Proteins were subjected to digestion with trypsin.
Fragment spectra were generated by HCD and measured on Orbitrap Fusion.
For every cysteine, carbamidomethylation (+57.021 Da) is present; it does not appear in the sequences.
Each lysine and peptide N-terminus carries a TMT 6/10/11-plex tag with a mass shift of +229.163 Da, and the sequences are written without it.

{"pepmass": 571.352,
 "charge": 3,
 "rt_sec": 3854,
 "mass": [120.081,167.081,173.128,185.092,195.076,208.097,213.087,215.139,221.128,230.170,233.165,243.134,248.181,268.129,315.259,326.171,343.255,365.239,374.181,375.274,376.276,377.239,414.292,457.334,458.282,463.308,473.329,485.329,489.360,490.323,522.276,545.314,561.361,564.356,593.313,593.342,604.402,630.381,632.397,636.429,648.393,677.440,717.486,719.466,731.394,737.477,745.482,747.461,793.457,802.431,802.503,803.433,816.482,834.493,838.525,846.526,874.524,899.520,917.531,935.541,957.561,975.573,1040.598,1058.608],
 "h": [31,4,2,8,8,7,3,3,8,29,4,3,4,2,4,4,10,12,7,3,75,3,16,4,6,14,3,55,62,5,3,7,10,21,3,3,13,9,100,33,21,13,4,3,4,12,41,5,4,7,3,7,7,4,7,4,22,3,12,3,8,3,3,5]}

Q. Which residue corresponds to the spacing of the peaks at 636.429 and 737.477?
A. Subtraction gives 101.048, which matches the residue mass of threonine (T) (101.048).

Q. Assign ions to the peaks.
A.
376.276	y1 +K
489.360	y2 +L
636.429	y3 +F
737.477	y4 +T
838.525	y5 +T
343.255	b1 +L
414.292	b2 +A
485.329	b3 +A
632.397	b4 +F
745.482	b5 +L
874.524	b6 +E
975.573	b7 +T
719.466	y4-18
957.561	b7-18
1058.608	b8-18
315.259	a1
457.334	a3
604.402	a4
717.486	a5
846.526	a6
215.139	internal LE-28
243.134	internal LE
120.081	Imm-F
230.170	cleaved tag

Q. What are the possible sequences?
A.
  LAAFLETTFLK | 99%
Likely interfering peptide: FLASVSTVLTSK [z=3] - y2 463.308, b2 490.323, b3 561.361, y3 564.356, b4 648.393, y4 677.440, b5 747.461, b6 834.493, b7 935.541